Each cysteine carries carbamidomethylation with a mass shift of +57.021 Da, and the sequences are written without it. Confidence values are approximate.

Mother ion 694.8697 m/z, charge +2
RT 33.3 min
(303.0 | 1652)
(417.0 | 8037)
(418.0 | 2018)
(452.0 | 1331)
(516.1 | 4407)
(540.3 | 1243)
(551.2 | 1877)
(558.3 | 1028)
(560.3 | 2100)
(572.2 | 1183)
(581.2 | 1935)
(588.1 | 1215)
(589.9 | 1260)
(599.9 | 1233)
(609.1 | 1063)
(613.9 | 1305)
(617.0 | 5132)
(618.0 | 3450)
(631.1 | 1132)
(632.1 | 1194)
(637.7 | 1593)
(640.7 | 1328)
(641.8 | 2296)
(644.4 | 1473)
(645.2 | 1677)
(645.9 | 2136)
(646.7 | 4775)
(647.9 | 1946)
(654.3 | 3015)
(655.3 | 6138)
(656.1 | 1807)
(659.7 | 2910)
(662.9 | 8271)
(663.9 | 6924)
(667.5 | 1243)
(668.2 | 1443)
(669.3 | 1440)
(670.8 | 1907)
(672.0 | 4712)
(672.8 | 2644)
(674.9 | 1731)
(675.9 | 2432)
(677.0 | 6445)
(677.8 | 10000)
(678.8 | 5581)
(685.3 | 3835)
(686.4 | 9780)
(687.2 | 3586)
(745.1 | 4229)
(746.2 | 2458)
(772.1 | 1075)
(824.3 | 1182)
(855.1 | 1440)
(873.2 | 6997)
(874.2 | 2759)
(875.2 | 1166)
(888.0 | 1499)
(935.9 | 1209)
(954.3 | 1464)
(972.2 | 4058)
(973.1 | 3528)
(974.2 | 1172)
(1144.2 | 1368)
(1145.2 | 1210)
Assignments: y2 = 303.0, y5 = 617.0, y6 = 745.1, y7 = 873.2, y8 = 972.2, y9 2+ = 560.3, y11 2+ = 645.2, b7 = 772.1, y3 or b4 = 417.0, y4 or b5 = 516.1, b8-H2O or y7-H2O = 855.1, b9-H2O or y8-H2O = 954.3, y6 iso1 = 746.2, y7 iso1 = 874.2
First choice: VGLM(ox)VQQTVNQR, 99%
Chemical formula: C57H101N19O19S
Monoisotopic mass: 1387.7242 Da
Precursor error: +0.5 ppm
Cleavages seen: 7 of 11
Order not shown by the fragments: G2-L3, T8-N10, Q11-R12

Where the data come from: Proteins were digested with trypsin. Fragmentation type: CID. Expect fragment mass errors of up to 0.5 m/z.